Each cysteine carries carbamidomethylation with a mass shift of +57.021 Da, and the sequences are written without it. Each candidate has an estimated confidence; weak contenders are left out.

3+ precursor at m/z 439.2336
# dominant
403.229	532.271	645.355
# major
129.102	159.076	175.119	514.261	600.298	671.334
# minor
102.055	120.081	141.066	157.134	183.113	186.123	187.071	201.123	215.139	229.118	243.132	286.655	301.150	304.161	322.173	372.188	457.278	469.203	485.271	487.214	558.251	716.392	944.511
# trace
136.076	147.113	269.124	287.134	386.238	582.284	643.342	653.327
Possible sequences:
1) DAGKDIALEVER (confidence 99%)
Mods: none
Theoretical neutral mass: 1314.6779 Da
Error: +0.8 ppm
Share of listed intensity explained: 83%
Backbone bonds with an ion: 9 of 11
Precursor neutral mass: 1314.679 Da
Interpreted peaks: y4 532.271, y3 403.229, y5 645.355, b7 671.334, y1 175.119, a2 159.076, b6 600.298, y4-H2O 514.261, b5 487.214, y2 304.161, imm E 102.055, b2 187.071, y6 716.392, int LE-CO 215.139, int DI-CO 201.123, int GK 186.123, b4 372.188, int LE 243.132, y8 944.511, int DI 229.118, int GKD 301.150, b5-H2O 469.203, y2-NH3 287.134, b7-H2O 653.327, b6-H2O 582.284, a7 643.342

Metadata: The analysed material came from Flavobacterium johnsoniae. Conditions of this sample: strain: CJ1827 (streptomycin-resistant derivative of ATCC 17061); material: cell lysate; medium: Casitone Yeast Extract (CYE); extract: anti-GFP co-immunoprecipitation after DSSO cross-linking. Proteins were subjected to digestion with trypsin. Recorded on Q Exactive Plus. Where isotope peaks gave a fragment's charge, it was converted to its singly charged m/z.